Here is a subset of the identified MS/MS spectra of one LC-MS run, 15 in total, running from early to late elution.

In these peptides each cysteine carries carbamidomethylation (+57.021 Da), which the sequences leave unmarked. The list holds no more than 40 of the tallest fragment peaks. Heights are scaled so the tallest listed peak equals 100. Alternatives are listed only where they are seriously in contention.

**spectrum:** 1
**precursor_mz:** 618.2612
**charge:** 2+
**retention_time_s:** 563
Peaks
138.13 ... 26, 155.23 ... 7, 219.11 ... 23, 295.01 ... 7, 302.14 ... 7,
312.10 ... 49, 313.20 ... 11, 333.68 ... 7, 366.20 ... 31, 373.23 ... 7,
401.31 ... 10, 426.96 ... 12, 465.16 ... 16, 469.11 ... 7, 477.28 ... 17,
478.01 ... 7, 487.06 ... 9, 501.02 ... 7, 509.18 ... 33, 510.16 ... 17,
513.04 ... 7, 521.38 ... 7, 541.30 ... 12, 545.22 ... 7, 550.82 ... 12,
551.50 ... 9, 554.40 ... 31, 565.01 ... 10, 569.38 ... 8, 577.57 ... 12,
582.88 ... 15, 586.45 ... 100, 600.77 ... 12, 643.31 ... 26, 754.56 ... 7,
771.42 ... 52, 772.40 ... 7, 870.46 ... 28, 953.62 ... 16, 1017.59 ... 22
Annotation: 312.10 (y2); 643.31 (y5); 771.42 (y6); 870.46 (y7); 1017.59 (y8); 509.18 (y8^2+); 582.88 (y9^2+); 219.11 (b2); 366.20 (b3); 465.16 (b4); 426.96 (y7-H2O^2+ or y3); 772.40 (y6 iso1)
Best candidate: AM[+15.9949]M[+15.9949]VQSEDHR
Reliability: almost certain
Next best: nothing close

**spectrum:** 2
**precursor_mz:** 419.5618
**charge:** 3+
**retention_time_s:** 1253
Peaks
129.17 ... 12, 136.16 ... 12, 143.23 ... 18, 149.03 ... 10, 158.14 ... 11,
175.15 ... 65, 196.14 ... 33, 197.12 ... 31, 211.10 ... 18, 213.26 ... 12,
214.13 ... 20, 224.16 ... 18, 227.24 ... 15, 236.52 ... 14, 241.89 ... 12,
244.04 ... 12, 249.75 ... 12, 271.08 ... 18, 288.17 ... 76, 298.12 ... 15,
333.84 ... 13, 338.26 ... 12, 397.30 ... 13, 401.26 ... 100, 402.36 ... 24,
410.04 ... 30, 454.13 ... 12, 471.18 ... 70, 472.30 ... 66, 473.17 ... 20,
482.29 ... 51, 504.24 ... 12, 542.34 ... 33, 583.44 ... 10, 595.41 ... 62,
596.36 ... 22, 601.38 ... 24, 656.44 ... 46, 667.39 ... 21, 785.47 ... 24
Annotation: 175.15 (y1); 288.17 (y2); 401.26 (y3); 472.30 (y4); 601.38 (y5); 471.18 (b4); 656.44 (b6); 785.47 (b7); 158.14 (y1-NH3); 211.10 (b2-NH3); 338.26 (b3-H2O); 402.36 (y3 iso1); 473.17 (y4 iso1)
Best candidate: ARQDANEALLR
Reliability: almost certain
Next best: nothing close

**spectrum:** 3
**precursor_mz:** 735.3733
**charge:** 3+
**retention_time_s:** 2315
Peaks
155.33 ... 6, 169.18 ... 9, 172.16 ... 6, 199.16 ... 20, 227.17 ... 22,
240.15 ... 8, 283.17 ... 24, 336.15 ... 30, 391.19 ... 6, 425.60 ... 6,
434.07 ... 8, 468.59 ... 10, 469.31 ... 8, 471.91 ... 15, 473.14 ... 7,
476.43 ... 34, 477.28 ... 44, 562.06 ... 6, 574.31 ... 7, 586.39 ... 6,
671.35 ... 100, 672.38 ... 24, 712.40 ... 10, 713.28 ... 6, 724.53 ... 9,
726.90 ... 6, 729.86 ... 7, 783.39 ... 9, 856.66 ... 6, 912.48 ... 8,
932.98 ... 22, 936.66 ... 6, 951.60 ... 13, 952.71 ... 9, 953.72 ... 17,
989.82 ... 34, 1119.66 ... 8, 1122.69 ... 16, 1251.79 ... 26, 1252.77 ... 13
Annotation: 574.31 (y6); 671.35 (y7); 336.15 (y7^2+); 856.66 (y9); 953.72 (y10); 477.28 (y10^2+); 932.98 (y18^2+); 989.82 (y19^2+); 227.17 (b2); 724.53 (b6); 936.66 (b8); 1122.69 (b10); 562.06 (b10^2+); 1251.79 (b11); 199.16 (a2); 468.59 (y10-H2O^2+ or b8^2+); 672.38 (y7 iso1); 1252.77 (b11 iso1)
Best candidate: LLINNRPDGEEPGQPGAAAER
Reliability: highly likely
Next best: nothing close

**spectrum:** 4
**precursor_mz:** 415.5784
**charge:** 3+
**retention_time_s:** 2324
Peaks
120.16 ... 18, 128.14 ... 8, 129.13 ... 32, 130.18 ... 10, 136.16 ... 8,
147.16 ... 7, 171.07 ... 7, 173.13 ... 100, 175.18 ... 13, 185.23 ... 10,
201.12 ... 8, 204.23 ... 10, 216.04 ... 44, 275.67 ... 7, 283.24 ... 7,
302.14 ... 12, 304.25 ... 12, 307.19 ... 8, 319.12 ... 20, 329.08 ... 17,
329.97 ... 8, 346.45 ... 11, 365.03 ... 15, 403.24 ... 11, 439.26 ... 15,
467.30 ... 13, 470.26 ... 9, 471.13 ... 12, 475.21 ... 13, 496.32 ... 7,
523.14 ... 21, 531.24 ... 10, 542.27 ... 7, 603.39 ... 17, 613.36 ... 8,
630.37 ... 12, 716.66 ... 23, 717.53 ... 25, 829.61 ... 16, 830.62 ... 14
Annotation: 147.16 (y1); 204.23 (y2); 346.45 (y4); 475.21 (y5); 603.39 (y6); 302.14 (y6^2+); 716.66 (y7); 829.61 (y8); 523.14 (y10^2+); 201.12 (b2); 129.13 (y1-H2O); 173.13 (a2)
Best candidate: TVSQILKEAAGK
Reliability: almost certain
Next best: nothing close

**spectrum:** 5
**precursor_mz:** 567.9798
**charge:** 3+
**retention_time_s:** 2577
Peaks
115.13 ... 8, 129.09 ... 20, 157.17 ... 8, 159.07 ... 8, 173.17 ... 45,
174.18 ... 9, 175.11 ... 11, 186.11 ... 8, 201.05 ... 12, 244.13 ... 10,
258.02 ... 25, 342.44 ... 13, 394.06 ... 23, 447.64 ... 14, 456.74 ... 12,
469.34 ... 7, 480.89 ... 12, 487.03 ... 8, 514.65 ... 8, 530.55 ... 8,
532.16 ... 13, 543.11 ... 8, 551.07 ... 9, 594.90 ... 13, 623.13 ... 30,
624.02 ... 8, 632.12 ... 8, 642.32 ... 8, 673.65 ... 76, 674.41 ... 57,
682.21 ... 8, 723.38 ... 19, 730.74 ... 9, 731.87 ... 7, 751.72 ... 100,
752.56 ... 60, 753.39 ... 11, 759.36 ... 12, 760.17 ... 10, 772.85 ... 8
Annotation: 175.11 (y1); 394.06 (y7^2+); 551.07 (y11^2+); 623.13 (y13^2+); 673.65 (y14^2+); 723.38 (y15^2+); 751.72 (y16^2+); 201.05 (b2); 258.02 (b3); 157.17 (y1-H2O); 173.17 (a2)
Best candidate: SLGVTGSAAGDRGLATIR
Reliability: highly likely
Next best: nothing close

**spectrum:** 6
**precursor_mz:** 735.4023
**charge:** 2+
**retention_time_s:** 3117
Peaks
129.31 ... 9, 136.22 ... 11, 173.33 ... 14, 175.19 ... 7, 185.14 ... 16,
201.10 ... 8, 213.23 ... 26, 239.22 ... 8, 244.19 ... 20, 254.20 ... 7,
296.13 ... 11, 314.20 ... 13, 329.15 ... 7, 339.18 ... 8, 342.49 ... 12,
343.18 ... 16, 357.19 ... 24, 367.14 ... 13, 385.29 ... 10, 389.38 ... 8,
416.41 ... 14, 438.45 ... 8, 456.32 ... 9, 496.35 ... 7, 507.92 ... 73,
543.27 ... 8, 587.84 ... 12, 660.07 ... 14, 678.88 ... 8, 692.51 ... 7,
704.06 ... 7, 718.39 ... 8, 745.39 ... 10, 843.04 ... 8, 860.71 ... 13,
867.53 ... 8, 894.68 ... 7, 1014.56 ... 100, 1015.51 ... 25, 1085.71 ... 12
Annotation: 175.19 (y1); 416.41 (y4); 745.39 (y7); 1014.56 (y10); 507.92 (y10^2+); 1085.71 (y11); 543.27 (y11^2+); 678.88 (y14^2+); 213.23 (b2); 314.20 (b3); 385.29 (b4); 456.32 (b5); 438.45 (b5-H2O); 185.14 (a2); 1015.51 (y10 iso1)
Best candidate: IVTAAPGDTVEGLAR
Reliability: almost certain
Next best: nothing close

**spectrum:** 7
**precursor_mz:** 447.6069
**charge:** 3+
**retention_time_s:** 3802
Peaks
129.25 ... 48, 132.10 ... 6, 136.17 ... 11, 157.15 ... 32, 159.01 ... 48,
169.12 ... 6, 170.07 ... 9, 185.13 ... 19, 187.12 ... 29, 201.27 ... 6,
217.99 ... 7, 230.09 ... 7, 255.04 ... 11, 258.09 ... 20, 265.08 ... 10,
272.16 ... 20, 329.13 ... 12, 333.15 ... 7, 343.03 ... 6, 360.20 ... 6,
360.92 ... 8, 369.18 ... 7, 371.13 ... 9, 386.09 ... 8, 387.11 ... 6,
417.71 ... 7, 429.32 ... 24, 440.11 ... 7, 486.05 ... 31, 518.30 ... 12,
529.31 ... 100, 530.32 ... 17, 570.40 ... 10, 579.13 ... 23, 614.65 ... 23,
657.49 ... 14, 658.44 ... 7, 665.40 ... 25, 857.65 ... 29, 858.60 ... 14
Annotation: 333.15 (y3); 529.31 (y5); 265.08 (y5^2+); 657.49 (y6); 329.13 (y6^2+); 386.09 (y7^2+); 857.65 (y8); 429.32 (y8^2+); 486.05 (y9^2+); 579.13 (y10^2+); 614.65 (y11^2+); 185.13 (b2); 371.13 (b3); 157.15 (a2 or y1-H2O); 159.01 (immonium W); 530.32 (y5 iso1); 658.44 (y6 iso1); 858.60 (y8 iso1)
Best candidate: LAWLSLKPVTGR
Reliability: almost certain
Next best: nothing close

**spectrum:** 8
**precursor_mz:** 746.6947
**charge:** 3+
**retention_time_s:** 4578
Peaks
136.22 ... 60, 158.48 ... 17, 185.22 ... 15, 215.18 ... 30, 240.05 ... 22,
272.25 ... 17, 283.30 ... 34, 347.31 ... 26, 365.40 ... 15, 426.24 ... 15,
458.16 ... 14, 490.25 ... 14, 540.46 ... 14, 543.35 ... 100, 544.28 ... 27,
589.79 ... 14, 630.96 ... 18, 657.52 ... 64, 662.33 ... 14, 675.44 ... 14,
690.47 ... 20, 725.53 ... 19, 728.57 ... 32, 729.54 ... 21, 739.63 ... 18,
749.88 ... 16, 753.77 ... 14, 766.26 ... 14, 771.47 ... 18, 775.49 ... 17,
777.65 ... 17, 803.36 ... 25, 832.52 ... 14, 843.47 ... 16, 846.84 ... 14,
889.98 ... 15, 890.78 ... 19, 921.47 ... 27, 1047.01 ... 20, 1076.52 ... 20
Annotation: 657.52 (y6); 728.57 (y7); 690.47 (b7); 803.36 (b8); 272.25 (y5^2+ or b6^2+); 543.35 (b6 or y5); 136.22 (immonium Y)
Best candidate: IGDGEAFLVDESYNANPASIR
Reliability: highly likely
Next best: nothing close

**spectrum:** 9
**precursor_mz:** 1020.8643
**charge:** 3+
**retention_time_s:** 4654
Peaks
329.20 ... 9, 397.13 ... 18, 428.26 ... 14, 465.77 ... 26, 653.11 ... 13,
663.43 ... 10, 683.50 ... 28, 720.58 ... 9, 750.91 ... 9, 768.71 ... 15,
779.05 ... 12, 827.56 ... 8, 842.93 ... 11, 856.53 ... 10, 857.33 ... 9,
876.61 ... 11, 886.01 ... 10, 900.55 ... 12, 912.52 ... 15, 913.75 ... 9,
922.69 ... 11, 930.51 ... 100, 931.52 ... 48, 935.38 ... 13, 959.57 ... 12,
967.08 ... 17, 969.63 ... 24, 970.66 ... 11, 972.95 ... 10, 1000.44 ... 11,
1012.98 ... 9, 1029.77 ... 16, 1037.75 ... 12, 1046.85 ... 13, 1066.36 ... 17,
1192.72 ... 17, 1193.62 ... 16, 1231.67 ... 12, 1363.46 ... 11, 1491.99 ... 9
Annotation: 663.43 (y6); 720.58 (y7); 930.51 (y9); 465.77 (y9^2+); 1029.77 (y10); 1192.72 (y11); 1046.85 (y20^2+); 329.20 (b4); 428.26 (b5); 856.53 (b9); 683.50 (b14^2+); 768.71 (b16^2+); 1066.36 (b21^2+); 1037.75 (y20-H2O^2+); 876.61 (b18-H2O^2+); 912.52 (y17^2+ or y9-H2O); 935.38 (b19^2+ or y27^3+); 969.63 (b10 or y18^2+); 931.52 (y9 iso1); 1193.62 (y11 iso1)
Best candidate: LSGAVGDQKIPGNQLGFSVYVPIGTNSEGR
Reliability: highly likely
Next best: nothing close

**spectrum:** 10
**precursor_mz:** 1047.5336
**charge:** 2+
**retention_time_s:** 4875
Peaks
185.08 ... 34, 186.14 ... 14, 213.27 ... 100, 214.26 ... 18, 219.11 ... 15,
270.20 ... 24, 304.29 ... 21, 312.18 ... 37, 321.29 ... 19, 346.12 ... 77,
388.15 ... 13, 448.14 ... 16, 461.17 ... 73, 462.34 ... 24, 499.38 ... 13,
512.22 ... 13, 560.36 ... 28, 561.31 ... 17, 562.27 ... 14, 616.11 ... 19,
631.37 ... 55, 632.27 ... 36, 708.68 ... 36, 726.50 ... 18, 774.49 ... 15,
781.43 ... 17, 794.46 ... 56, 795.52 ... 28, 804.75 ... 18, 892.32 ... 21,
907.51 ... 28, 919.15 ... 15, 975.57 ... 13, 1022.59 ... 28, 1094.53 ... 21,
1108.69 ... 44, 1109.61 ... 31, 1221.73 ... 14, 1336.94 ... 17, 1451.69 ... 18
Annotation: 346.12 (y4); 461.17 (y5); 560.36 (y6); 631.37 (y7); 794.46 (y8); 907.51 (y9); 1108.69 (y11); 1221.73 (y12); 892.32 (y17^2+); 213.27 (b2); 312.18 (b3); 185.08 (a2); 462.34 (y5 iso1); 795.52 (y8 iso1); 1109.61 (y11 iso1)
Best candidate: VIVFGQDNLSNIYAVDGGGR
Reliability: almost certain
Next best: nothing close

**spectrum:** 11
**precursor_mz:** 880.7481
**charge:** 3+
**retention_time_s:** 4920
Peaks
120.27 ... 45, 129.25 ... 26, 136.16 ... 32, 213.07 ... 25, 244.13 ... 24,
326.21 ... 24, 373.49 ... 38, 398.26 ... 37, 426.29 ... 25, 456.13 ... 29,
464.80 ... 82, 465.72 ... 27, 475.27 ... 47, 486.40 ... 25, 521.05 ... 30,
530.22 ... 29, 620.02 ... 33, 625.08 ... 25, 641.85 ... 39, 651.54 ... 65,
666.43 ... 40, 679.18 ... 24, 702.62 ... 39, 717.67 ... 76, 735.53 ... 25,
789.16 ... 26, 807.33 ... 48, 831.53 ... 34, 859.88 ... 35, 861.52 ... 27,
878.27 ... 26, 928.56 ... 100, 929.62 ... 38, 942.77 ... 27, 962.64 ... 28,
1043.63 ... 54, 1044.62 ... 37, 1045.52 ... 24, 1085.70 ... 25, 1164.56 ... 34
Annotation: 475.27 (y4); 702.62 (y6); 831.53 (y7); 928.56 (y8); 464.80 (y8^2+); 1043.63 (y9); 530.22 (b10^2+); 717.67 (b13^2+); 651.54 (b12-H2O^2+); 120.27 (immonium F); 136.16 (immonium Y); 929.62 (y8 iso1); 1044.62 (y9 iso1)
Best candidate: TGAEYAHLDTIFDYDPENLATQR
Reliability: highly likely
Next best: nothing close

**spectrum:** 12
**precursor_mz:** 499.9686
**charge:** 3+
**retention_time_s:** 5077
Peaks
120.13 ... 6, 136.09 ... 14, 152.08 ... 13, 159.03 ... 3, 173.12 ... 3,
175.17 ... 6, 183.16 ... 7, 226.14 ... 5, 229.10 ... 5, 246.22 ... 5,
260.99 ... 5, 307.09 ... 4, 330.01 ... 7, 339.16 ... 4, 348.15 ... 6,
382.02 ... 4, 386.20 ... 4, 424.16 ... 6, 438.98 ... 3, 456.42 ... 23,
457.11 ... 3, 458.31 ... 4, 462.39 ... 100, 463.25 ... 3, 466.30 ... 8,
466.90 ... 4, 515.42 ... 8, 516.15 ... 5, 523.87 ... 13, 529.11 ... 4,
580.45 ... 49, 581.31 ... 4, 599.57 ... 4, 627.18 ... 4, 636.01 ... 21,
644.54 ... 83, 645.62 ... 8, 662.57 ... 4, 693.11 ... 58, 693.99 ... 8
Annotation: 175.17 (y1); 246.22 (y2); 458.31 (y4); 515.42 (y5); 466.30 (y8^2+); 523.87 (y9^2+); 580.45 (y10^2+); 644.54 (y11^2+); 693.11 (y12^2+); 462.39 (y12^3+); 339.16 (b3); 456.42 (y12-H2O^3+); 183.16 (a2); 120.13 (immonium F)
Best candidate: LPQLDRLFGLVAR
Reliability: almost certain
Next best: nothing close

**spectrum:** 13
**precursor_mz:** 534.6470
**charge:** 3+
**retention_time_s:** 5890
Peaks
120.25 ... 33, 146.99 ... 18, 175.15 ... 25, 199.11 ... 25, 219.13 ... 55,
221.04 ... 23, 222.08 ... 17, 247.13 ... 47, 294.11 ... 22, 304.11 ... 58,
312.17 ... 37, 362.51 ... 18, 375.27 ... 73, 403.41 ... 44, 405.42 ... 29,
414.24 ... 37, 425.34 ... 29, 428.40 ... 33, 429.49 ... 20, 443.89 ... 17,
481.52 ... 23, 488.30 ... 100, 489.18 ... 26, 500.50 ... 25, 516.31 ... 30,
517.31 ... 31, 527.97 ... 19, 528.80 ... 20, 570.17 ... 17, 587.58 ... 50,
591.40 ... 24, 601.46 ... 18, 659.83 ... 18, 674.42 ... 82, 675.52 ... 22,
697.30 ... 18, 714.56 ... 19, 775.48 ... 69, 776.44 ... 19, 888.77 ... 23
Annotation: 175.15 (y1); 375.27 (y3); 488.30 (y4); 587.58 (y5); 674.42 (y6); 775.48 (y7); 888.77 (y8); 247.13 (b2); 403.41 (b4); 500.50 (b5); 601.46 (b6); 414.24 (b8^2+); 591.40 (y11-H2O^2+); 405.42 (b8-H2O^2+); 219.13 (a2); 304.11 (y2 or b3); 714.56 (b7 or b14^2+); 528.80 (precursor-H2O^3+); 120.25 (immonium F); 489.18 (y4 iso1); 675.52 (y6 iso1); 776.44 (y7 iso1)
Best candidate: VFGVPTILTSVIAER
Reliability: almost certain
Next best: nothing close

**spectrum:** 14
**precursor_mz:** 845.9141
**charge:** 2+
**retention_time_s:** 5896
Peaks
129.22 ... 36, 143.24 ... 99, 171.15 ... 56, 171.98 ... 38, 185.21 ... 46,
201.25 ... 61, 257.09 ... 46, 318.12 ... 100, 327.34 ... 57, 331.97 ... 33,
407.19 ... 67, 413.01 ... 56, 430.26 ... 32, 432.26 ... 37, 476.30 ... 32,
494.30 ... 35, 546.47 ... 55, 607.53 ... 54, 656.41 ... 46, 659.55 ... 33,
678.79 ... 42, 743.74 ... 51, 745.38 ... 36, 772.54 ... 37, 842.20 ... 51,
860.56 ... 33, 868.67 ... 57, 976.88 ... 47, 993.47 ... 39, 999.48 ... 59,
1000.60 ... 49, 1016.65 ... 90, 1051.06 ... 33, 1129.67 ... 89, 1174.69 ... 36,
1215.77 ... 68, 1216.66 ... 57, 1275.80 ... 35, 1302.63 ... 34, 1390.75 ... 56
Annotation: 407.19 (y3); 494.30 (y4); 607.53 (y5); 868.67 (y7); 999.48 (y8); 1215.77 (y10); 1302.63 (y11); 171.15 (b2); 476.30 (b5); 129.22 (y1-H2O); 143.24 (a2); 1216.66 (y10 iso1)
Best candidate: GLMSSSEMNFLSFIK
Reliability: almost certain
Next best: nothing close

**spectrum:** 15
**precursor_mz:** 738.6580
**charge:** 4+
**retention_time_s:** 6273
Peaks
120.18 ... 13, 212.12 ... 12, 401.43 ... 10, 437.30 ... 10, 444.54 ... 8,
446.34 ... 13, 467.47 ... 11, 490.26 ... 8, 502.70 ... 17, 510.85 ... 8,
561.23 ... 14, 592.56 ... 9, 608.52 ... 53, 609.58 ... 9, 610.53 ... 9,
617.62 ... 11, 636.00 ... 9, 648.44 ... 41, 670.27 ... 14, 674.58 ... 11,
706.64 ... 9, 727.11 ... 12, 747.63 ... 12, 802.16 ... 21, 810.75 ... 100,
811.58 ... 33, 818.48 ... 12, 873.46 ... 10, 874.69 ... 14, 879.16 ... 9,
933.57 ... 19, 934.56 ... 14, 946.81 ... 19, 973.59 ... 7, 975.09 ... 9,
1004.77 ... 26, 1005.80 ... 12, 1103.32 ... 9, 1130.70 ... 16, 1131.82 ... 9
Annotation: 446.34 (y4); 561.23 (y5); 648.44 (y6); 818.48 (y8); 1130.70 (y11); 810.75 (y16^2+); 933.57 (b8); 467.47 (b8^2+); 1004.77 (b9); 617.62 (b11^2+); 1103.32 (b21^2+); 212.12 (b2-NH3); 934.56 (b8 iso1); 1005.80 (b9 iso1); 1131.82 (y11 iso1)
Best candidate: NNIHIIDLAQTVPALHAALQAVSDTVAR
Reliability: highly likely
Next best: nothing close

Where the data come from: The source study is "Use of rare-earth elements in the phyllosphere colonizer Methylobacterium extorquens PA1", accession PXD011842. In terms of species, the sample is from Methylorubrum extorquens PA1. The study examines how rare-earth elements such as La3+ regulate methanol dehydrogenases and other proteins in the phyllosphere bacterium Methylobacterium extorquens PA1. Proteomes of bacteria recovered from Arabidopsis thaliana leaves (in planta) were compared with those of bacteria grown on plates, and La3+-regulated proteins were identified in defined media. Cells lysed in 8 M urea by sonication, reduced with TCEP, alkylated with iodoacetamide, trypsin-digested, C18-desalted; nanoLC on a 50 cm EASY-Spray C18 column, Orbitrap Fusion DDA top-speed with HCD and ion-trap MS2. Experimental condition: strain: PA1; material: bacterial cells. Cleavage enzyme: trypsin. Instrument and fragmentation method: Orbitrap Fusion, HCD. The fragment scans are low resolution (about ±0.5 m/z).